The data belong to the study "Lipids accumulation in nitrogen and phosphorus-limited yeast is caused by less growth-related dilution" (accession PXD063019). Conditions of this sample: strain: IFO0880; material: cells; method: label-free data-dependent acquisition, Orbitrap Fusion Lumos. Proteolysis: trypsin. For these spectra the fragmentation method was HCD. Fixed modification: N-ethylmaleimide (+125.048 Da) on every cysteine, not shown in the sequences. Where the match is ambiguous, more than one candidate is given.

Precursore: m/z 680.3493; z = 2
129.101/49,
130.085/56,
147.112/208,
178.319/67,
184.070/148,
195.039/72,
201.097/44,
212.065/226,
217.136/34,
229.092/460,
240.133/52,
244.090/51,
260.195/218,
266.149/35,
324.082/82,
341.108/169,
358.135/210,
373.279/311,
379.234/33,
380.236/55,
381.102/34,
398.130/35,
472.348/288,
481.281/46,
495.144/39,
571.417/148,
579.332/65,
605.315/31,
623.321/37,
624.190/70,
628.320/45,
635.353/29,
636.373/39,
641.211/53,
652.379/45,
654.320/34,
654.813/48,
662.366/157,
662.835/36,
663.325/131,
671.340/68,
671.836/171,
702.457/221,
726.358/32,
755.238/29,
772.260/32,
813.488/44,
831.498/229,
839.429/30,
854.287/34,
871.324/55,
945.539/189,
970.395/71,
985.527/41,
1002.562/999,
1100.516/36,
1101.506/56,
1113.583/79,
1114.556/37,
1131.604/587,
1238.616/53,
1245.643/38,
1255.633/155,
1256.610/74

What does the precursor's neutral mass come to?
1358.684 Da, obtained as 2 × (m/z − 1.00728).

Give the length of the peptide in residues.
It contains 12 residues.

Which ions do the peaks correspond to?
147.112 [y1 +K]; 260.195 [y2 +L]; 373.279 [y3 +L]; 472.348 [y4 +V]; 571.417 [y5 +V]; 702.457 [y6 +M]; 831.498 [y7 +E]; 945.539 [y8 +N]; 1002.562 [y9 +G]; 1131.604 [y10 +E]; 1245.643 [y11 +N]; 623.321 [y11^2]; 229.092 [b2 +NN]; 358.135 [b3 +E]; 129.101 [y1-18]; 130.085 [y1-17]; 813.488 [y7-18]; 985.527 [y9-17]; 1113.583 [y10-18]; 212.065 [b2-17]; 341.108 [b3-17]; 398.130 [b4-17]; 641.211 [b6-17]; 772.260 [b7-17]; 871.324 [b8-17]; 970.395 [b9-17]; 201.097 [a2]; 671.340 [precursor-18^2]; 671.836 [precursor-17^2]; 244.090 [int NE]

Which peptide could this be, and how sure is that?
NNEGNEMVVLLK (99%)

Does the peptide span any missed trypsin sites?
Zero.

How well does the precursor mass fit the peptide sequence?
Compared with the calculated m/z (680.3505), the error amounts to -1.7 ppm.

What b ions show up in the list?
b2 and b3.